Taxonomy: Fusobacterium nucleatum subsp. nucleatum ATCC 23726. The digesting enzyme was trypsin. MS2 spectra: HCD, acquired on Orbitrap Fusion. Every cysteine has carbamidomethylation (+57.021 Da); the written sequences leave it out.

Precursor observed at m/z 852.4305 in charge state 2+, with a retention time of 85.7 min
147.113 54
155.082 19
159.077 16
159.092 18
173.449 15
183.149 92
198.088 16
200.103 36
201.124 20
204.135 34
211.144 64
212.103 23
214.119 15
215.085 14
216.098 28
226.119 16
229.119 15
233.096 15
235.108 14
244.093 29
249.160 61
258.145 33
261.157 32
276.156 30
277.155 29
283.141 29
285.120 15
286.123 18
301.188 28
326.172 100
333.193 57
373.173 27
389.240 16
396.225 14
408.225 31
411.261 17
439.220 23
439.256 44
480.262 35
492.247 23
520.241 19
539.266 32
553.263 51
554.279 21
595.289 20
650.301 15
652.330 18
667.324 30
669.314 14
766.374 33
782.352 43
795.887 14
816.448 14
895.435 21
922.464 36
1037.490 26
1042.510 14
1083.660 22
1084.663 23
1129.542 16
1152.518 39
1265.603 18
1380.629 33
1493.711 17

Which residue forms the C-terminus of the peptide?
It is lysine (K).

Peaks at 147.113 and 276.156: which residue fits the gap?
The residue matching the gap of 129.043 is glutamate (E), residue mass 129.043.

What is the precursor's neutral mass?
The calculation (m/z − 1.00728) × 2 returns 1702.846 Da.

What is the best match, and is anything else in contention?
IPLDLDDGVNVNYEK
Chance of being right: 99%

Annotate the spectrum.
326.172 internal PLD, 183.149 a2, 211.144 b2, 147.113 y1, 553.263 y4, 439.256 b4, 1152.518 y10, 922.464 y8, 1380.629 y12, 766.374 y6, 258.145 y2-H2O, 276.156 y2, 1037.490 y9, 439.220 y3, 554.279 internal PLDLD, 1265.603 y11, 652.330 y5, 411.261 a4, 1493.711 y13, 795.887 y14++, 669.314 internal PLDLDD

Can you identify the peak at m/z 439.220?
The annotation at m/z 439.220 is y3, which stands for the last 3 residues (YEK), charge 1+.

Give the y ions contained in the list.
y1, y2, y3, y4, y5, y6, y8, y9, y10, y11, y12, y13 and y14.